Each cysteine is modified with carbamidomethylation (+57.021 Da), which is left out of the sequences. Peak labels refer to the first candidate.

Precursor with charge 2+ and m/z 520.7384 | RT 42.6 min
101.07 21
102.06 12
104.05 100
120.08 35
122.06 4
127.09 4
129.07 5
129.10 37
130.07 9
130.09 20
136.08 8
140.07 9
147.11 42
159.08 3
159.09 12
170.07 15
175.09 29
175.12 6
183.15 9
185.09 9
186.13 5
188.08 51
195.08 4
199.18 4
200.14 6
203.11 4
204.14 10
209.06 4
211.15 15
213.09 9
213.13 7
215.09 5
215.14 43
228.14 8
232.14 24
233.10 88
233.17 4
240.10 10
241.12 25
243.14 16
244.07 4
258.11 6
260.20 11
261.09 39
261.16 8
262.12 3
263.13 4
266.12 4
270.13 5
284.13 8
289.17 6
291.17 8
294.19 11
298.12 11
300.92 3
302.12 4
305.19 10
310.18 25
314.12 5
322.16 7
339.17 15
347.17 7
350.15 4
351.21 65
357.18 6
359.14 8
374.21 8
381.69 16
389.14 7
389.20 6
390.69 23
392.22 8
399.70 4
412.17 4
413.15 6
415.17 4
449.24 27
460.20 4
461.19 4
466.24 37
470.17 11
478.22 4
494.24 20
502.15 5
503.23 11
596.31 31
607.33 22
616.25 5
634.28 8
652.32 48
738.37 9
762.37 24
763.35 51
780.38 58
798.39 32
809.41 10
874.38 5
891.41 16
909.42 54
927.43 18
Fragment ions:
101.07  imm. Q
102.06  imm. E
104.05  imm. M
120.08  imm. F
129.10  y1-H2O
130.09  y1-NH3
147.11  y1
159.09  imm. W
233.10  a2
240.10  internal EQ-H2O
258.11  internal EQ
261.09  b2
294.19  y2
302.12  internal WN(deam)
351.21  y3
359.14  internal WN(deam)G
390.69  y6^2+
466.24  y4
652.32  y5
763.35  y6-NH3
780.38  y6
891.41  y7-H2O
909.42  y7
Top candidate: MEQWN(deam)GFK (firm)
Elemental formula: C47H65N11O14S | Precursor error: +18.2 ppm | Explained intensity: 49% | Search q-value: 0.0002 | Precursor neutral mass: 1039.462 Da | Order taken from the database: none

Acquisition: Sample conditions: material: bacterial cells; medium: meat simulation medium; time: exponential growth phase. Proteins were subjected to digestion with trypsin. Mass spectrometer Q Exactive HF-X, fragmentation HCD.